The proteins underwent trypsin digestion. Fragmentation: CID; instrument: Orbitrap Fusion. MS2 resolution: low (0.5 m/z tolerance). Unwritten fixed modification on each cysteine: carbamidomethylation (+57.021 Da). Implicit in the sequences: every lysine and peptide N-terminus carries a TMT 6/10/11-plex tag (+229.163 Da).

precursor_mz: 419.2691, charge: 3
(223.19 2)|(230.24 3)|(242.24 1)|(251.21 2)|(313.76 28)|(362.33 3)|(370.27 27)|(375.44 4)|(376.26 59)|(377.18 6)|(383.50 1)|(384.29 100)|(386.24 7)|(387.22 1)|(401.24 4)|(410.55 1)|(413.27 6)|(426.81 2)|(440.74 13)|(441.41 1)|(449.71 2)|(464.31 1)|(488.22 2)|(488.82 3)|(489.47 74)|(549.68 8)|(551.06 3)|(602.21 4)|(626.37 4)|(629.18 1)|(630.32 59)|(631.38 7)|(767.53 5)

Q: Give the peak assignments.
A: 313.76 is y3++, 376.26 is y1, 377.18 is y1 M+1, 384.29 is b5++, 386.24 is b2, 387.22 is b2 M+1, 413.27 is p-H2O+++, 440.74 is b6++, 489.47 is y2, 626.37 is y3, 630.32 is b4, 631.38 is b4 M+1, 767.53 is b5

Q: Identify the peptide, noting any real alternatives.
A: VGPFHIK
Chance of being right: 0.99
Alternatives: none in contention

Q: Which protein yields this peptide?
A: 7-dehydrocholesterol reductase (PAPYR_4386, A0ABQ8UK92), residues 186 to 192.

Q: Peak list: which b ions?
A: b2, b4, b5 and b6.